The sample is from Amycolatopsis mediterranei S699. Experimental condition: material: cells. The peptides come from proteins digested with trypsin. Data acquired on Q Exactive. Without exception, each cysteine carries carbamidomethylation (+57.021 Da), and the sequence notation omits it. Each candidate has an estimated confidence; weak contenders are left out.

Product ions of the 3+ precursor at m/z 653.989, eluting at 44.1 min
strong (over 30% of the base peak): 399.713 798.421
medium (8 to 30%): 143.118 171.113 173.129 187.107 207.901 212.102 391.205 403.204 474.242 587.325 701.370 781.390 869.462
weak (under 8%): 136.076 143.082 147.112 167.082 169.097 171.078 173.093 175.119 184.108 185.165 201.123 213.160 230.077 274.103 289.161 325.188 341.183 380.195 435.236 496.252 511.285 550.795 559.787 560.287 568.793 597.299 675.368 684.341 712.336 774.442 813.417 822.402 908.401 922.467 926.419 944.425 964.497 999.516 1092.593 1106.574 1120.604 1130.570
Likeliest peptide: GLSTGLGDEGGFAPNLANNR (0.99)
Mods: none
Molecular formula: C82H130N26O30
Intensity explained: 77%
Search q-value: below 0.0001
From protein: Enolase (eno, A0A9R0UDF2)
Organism: Amycolatopsis mediterranei
Measured neutral mass: 1958.945 Da
Peak labels: 798.421 y7, 399.713 y7(2+), 474.242 y4, 701.370 y6, 587.325 y5, 212.102 PN internal, 869.462 y8, 143.118 a2, 403.204 y3, 391.205 y7-NH3(2+), 173.129 LS-CO internal, 171.113 b2, 781.390 y7-NH3, 926.419 b11-H2O, 175.119 y1, 325.188 PNL internal, 201.123 LS internal, 944.425 b11, 1130.570 y11, 684.341 y6-NH3, 289.161 y2, 184.108 PN-CO internal, 169.097 AP internal, 435.236 y8(2+), 341.183 b4-H2O, 511.285 b6-H2O